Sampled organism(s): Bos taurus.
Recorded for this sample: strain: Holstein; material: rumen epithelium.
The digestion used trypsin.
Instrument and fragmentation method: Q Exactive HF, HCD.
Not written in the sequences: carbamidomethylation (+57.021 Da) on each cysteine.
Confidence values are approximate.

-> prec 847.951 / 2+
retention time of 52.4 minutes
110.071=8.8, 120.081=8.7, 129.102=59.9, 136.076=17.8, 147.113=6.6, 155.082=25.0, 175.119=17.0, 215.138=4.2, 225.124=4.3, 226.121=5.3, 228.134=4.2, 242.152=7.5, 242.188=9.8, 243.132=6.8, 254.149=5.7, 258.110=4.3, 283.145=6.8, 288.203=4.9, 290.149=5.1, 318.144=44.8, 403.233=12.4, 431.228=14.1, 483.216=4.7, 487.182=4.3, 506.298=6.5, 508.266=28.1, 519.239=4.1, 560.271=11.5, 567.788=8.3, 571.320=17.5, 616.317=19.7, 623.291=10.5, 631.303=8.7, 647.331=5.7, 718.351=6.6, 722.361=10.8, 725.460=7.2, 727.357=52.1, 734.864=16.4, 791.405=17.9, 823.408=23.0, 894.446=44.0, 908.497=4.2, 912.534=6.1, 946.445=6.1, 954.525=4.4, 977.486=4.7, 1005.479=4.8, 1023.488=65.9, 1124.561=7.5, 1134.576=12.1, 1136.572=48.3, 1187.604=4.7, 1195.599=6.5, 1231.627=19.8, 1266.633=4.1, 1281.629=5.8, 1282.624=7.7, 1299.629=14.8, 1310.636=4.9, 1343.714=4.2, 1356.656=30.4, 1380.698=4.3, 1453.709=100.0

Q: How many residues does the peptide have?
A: Number of residues: 14.

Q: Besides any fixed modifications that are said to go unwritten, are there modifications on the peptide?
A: Modifications to report: none.

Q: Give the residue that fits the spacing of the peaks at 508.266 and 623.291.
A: Observed 115.025, residue mass 115.027, matched to aspartate (D).

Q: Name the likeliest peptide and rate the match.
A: LKPGYLEATVDWFR (high)

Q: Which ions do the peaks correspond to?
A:
175.119 y1
508.266 y3
623.291 y4
722.361 y5
823.408 y6
894.446 y7
1023.488 y8
1136.572 y9
1299.629 y10
1356.656 y11
1453.709 y12
727.357 y12²⁺
791.405 y13²⁺
242.188 b2
1005.479 y8-H2O
560.271 y9-NH3²⁺
1281.629 y10-H2O
718.351 y12-H2O²⁺
155.082 int(PG)
215.138 int(LE-CO)
225.124 int(LE-H2O)
243.132 int(LE)
318.144 int(PGY)
431.228 int(PGYL)
120.081 imm(F)
136.076 imm(Y)
1282.624 y10-H2O+i

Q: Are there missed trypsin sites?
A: No, none.

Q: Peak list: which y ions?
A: y1, y3, y4, y5, y6, y7, y8, y9, y10, y11, y12 and y13.